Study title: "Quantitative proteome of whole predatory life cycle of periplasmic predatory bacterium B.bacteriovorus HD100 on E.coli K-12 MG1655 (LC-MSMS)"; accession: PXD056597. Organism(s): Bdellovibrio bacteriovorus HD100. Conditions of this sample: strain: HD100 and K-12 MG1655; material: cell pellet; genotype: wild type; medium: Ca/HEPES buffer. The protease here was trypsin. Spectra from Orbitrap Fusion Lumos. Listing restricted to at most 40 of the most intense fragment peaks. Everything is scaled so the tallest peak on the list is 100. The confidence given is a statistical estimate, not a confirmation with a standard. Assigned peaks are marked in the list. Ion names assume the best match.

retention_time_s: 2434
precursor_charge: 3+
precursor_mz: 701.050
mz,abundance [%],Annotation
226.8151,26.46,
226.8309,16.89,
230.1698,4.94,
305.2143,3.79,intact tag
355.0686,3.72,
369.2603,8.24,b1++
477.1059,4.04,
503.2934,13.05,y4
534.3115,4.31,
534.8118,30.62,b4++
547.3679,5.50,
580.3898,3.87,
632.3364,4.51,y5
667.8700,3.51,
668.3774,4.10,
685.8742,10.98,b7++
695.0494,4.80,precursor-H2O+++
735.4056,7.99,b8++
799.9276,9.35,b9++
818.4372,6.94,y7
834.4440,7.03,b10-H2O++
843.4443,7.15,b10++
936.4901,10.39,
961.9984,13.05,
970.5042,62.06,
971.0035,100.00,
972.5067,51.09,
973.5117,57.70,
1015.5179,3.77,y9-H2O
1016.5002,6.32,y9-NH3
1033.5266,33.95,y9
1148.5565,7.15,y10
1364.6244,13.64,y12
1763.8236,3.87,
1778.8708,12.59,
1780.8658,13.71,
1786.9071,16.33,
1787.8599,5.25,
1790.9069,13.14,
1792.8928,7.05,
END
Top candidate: [TMTpro]-K[TMTpro]SEDQSSVESLQR (0.99)
PTMs: a TMTpro tag on the N-terminus and a TMTpro tag on K1 | Calculated monoisotopic mass: 2100.1308 Da | Share of listed intensity explained: 29% | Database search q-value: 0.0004 | Source protein: histidine kinase (Bd2838, Q6MJE0) | Taxon: Bdellovibrio bacteriovorus